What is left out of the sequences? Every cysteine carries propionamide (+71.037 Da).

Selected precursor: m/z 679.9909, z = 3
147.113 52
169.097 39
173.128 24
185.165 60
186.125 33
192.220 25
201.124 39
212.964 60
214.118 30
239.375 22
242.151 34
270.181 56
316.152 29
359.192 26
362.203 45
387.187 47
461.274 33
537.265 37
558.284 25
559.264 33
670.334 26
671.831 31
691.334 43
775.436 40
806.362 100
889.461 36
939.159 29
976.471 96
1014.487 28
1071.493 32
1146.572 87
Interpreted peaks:
147.113	y1
173.128	a2
201.124	b2
316.152	b3
359.192	a4
362.203	y3
387.187	b4
461.274	y4
775.436	y7
889.461	y8
1146.572	y10
Proposed peptide: ISDAIMNM[Oxidation]QENSVQVSQK
Assignment confidence: about even, 50%
Lower-ranked matches: ISDAIM[Oxidation]NMQENSVQVSQK [about even, 45%]
Protein: Glypican 4 (GPC4, F1MCX1); Organism: Bos taurus

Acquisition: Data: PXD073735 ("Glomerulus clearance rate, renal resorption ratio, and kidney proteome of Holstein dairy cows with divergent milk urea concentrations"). Organism: Bos taurus. Sample conditions: strain: German Holstein; material: kidney cortex and medulla; medium: total mixed ration, 15% crude protein. The peptides come from proteins digested with trypsin. Mass spectrometer: Q Exactive HF.